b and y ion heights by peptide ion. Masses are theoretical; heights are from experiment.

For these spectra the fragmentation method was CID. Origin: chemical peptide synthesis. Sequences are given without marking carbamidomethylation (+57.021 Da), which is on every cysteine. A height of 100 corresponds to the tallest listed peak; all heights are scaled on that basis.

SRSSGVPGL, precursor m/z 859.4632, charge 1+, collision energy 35
244.140	2	b2
286.176	44	y3
331.172	22	b3
385.245	3	y4
418.204	11	b4
442.266	5	y5
475.226	36	b5
529.298	49	y6
574.294	77	b6
616.330	1	y7
671.347	9	b7
728.369	100	b8
772.431	6	y8

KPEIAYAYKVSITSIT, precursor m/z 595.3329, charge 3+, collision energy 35
178.102	1	b3^2+
226.155	1	b2
233.150	1	y2
270.163	1	b5^2+
320.182	1	y3
351.695	1	b6^2+
355.198	1	b3
387.213	1	b7^2+
421.229	4	y4
424.758	1	y8^2+
468.282	1	b4
468.745	1	b8^2+
506.290	18	y9^2+
532.792	3	b9^2+
534.313	3	y5
539.319	1	b5
541.808	1	y10^2+
582.327	2	b10^2+
621.345	6	y6
625.843	4	b11^2+
682.385	19	b12^2+
702.382	3	b6
715.401	1	y13^2+
720.414	2	y7
732.909	13	b13^2+
773.419	1	b7
776.424	50	b14^2+
779.922	1	y14^2+
828.448	1	y15^2+
832.967	100	b15^2+
848.509	1	y8
936.483	2	b8
1011.572	1	y9
1064.578	1	b9
1082.609	1	y10
1163.646	1	b10
1250.678	1	b11

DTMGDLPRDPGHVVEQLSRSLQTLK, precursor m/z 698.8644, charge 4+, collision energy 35
217.082	2	b2
245.155	1	y4^2+
260.197	1	y2
282.512	1	y7^3+
301.697	1	y5^2+
311.522	1	y8^3+
345.213	1	y6^2+
348.122	1	b3
349.217	1	y9^3+
361.245	1	y3
391.903	1	y10^3+
405.144	1	b4
423.264	1	y7^2+
431.528	1	b12^3+
434.917	1	y11^3+
443.708	1	b8^2+
464.551	1	b13^3+
466.780	1	y8^2+
467.940	1	y12^3+
489.303	1	y4
501.221	1	b9^2+
520.171	2	b5
523.322	1	y9^2+
546.649	41	y14^3+
549.748	1	b10^2+
565.656	6	y15^3+
578.259	1	b11^2+
583.274	1	b16^3+
587.351	6	y10^2+
602.387	1	y5
633.255	4	b6
636.350	1	y17^3+
646.788	9	b12^2+
649.979	1	b18^3+
651.872	7	y11^2+
688.383	2	y18^3+
689.419	3	y6
701.407	6	y12^2+
702.013	6	b19^3+
720.734	29	y19^3+
730.308	1	b7
745.856	1	b14^2+
750.941	30	y13^2+
768.718	1	b21^3+
810.378	6	b15^2+
811.404	5	b22^3+
815.778	1	y22^3+
819.470	7	y14^2+
845.087	2	b23^3+
845.520	2	y7
847.981	3	y15^2+
859.459	100	y23^3+
874.407	1	b16^2+
886.409	4	b8
893.141	1	y24^3+
896.507	10	y16^2+
930.949	1	b17^2+
932.552	2	y8
954.021	1	y17^2+
974.465	1	b18^2+
1001.436	96	b9
1045.636	1	y9
1052.516	1	b19^2+
1080.598	1	y19^2+
1096.032	1	b20^2+
1098.488	1	b10
1152.574	1	b21^2+
1155.510	1	b11
1173.695	1	y10
1194.653	1	y21^2+
1216.603	1	b22^2+
1267.127	1	b23^2+
1288.684	1	y23^2+
1292.569	1	b12
1302.738	1	y11
1323.669	1	b24^2+
1401.806	1	y12
1500.874	1	y13
1637.933	1	y14

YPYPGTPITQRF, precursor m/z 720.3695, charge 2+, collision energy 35
261.123	12	b2
322.187	1	y2
381.219	1	y6^2+
424.187	20	b3
431.743	1	y7^2+
450.246	2	y3
460.253	1	y8^2+
508.780	27	y9^2+
521.239	1	b4
551.294	6	y4
578.261	1	b5
590.311	51	y10^2+
637.830	5	b11^2+
638.838	9	y11^2+
664.378	1	y5
679.309	5	b6
761.430	37	y6
776.361	1	b7
862.478	3	y7
889.445	2	b8
919.500	10	y8
990.493	1	b9
1016.552	100	y9
1118.552	1	b10
1179.616	13	y10
1274.653	1	b11
1276.668	1	y11

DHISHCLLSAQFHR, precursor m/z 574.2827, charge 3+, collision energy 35
175.119	6	y1
227.108	1	b4^2+
230.127	2	y3^2+
253.093	33	b2
294.156	4	y4^2+
295.638	4	b5^2+
312.178	11	y2
329.675	14	y5^2+
366.177	22	b3
373.191	15	y6^2+
375.653	34	b6^2+
429.733	8	y7^2+
432.195	46	b7^2+
453.209	5	b4
459.246	32	y3
486.275	4	y8^2+
488.737	65	b8^2+
532.253	27	b9^2+
566.290	22	y9^2+
567.772	10	b10^2+
587.305	29	y4
590.268	4	b5
631.801	20	b11^2+
634.819	15	y10^2+
658.342	32	y5
678.336	77	y11^2+
705.335	8	b12^2+
734.878	100	y12^2+
745.374	90	y6
750.299	9	b6
773.865	22	b13^2+
803.407	2	y13^2+
858.458	35	y7
863.383	16	b7
971.542	8	y8
976.467	7	b8
1063.499	2	b9
1131.573	3	y9
1134.536	2	b10
1262.595	1	b11
1409.663	1	b12

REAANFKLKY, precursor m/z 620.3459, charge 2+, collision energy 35
182.081	2	y1
286.151	1	b2
310.176	8	y2
345.172	1	b6^2+
357.188	1	b3
409.219	3	b7^2+
423.260	4	y3
428.225	1	b4
442.255	2	y7^2+
465.761	27	b8^2+
477.774	2	y8^2+
529.809	100	b9^2+
542.268	4	b5
542.295	4	y9^2+
551.355	8	y4
689.337	3	b6
698.424	2	y5
812.466	1	y6
817.432	19	b7
883.504	2	y7
930.516	19	b8
954.541	1	y8
1058.611	3	b9

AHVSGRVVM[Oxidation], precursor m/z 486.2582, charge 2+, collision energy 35
166.053	12	y1
198.106	1	b4^2+
209.103	78	b2
265.122	6	y2
304.667	1	b6^2+
308.172	56	b3
354.201	3	b7^2+
364.190	1	y3
382.210	1	y7^2+
395.204	9	b4
403.735	30	b8^2+
450.740	31	y8^2+
452.225	3	b5
520.291	1	y4
577.313	16	y5
608.326	2	b6
664.345	82	y6
707.395	7	b7
763.413	100	y7
806.463	18	b8
900.472	1	y8

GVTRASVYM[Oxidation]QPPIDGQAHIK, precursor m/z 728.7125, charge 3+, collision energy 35
207.627	1	b4^2+
243.145	1	b5^2+
258.145	2	b3
260.197	2	y2
327.190	5	y6^2+
336.195	1	b7^2+
384.704	2	y7^2+
397.256	3	y3
414.246	4	b4
441.246	4	y8^2+
468.293	10	y4
485.283	4	b5
489.772	6	y9^2+
491.245	11	b9^2+
538.298	100	y10^2+
555.274	18	b10^2+
572.315	7	b6
596.352	4	y5
602.328	3	y11^2+
603.800	13	b11^2+
652.327	7	b12^2+
653.373	25	y6
671.383	28	b7
675.845	11	y12^2+
708.869	10	b13^2+
757.377	8	y13^2+
766.382	9	b14^2+
768.400	22	y7
794.893	1	b15^2+
806.911	4	y14^2+
834.447	24	b8
850.427	3	y15^2+
858.922	2	b16^2+
881.484	6	y8
885.946	5	y16^2+
894.441	4	b17^2+
962.970	11	b18^2+
963.996	3	y17^2+
978.537	35	y9
981.482	18	b9
1014.520	3	y18^2+
1019.512	12	b19^2+
1075.589	50	y10
1109.541	65	b10
1203.648	2	y11
1206.594	1	b11
1303.646	1	b12
1350.683	1	y12
1416.730	1	b13
1531.757	1	b14
1787.875	1	b17